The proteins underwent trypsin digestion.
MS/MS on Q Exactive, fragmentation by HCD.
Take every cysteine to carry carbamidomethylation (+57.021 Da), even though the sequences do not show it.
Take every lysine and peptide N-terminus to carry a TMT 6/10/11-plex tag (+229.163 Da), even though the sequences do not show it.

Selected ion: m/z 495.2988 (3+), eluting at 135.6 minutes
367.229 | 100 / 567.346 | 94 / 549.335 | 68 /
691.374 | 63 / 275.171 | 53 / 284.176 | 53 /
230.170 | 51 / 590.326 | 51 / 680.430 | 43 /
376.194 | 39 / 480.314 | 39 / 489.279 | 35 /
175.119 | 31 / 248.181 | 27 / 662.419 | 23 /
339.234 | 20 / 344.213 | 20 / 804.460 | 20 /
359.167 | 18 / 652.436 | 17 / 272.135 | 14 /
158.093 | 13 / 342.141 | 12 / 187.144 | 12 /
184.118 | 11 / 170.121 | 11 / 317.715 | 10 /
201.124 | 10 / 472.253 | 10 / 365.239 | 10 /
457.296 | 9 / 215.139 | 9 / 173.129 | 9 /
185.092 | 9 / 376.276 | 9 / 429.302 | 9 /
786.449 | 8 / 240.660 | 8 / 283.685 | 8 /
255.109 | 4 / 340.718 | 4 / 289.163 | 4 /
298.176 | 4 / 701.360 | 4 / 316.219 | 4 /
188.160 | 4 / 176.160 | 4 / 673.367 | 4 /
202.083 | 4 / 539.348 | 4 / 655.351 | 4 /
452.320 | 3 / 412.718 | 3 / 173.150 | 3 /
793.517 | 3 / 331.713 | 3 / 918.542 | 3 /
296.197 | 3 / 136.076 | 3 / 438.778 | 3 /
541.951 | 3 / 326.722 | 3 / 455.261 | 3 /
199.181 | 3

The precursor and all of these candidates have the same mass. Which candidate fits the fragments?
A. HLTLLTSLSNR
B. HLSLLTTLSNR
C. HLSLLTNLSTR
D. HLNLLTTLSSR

HLSLLTTLSNR, listed as B. Compare the matched b and y ions: 8 for A, 16 for B, 13 for C and 5 for D.

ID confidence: 0.99
Assignments: 367.229: b1 | 567.346: b3 | 549.335: b3-H2O | 691.374: y6 | 275.171: b3-H2O++ | 284.176: b3++ | 230.170: cleaved tag | 590.326: y5 | 680.430: b4 | 376.194: y3 | 480.314: b2 | 489.279: y4 | 175.119: y1 | 662.419: b4-H2O | 339.234: a1 | 804.460: y7 | 359.167: y3-NH3 | 652.436: a4 | 272.135: y2-NH3 | 158.093: y1-NH3 | 187.144: LT-CO internal | 184.118: b1++ | 201.124: LS internal | 472.253: y4-NH3 | 215.139: LT internal | 173.129: LS-CO internal | 786.449: y7-H2O | 240.660: b2++ | 340.718: b4++ | 289.163: y2 | 673.367: y6-H2O | 202.083: SN internal | 539.348: a3 | 452.320: a2 | 793.517: b5 | 331.713: b4-H2O++ | 438.778: b6-H2O++